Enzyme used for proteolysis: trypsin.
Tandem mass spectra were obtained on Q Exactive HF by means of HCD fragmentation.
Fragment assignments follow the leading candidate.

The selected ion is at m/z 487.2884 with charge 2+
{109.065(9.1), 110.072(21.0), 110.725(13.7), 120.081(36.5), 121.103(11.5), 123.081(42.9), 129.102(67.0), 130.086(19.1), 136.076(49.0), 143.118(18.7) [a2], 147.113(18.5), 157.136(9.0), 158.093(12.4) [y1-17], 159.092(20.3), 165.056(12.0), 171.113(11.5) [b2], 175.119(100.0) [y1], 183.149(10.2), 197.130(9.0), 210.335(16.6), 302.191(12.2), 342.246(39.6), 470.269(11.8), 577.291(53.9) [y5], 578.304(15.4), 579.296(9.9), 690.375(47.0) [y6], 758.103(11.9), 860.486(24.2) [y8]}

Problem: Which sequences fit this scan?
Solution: IGILTVSDR [99%]

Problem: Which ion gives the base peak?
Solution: The m/z 175.119 peak is y1, meaning the last residue (R), charge 1+.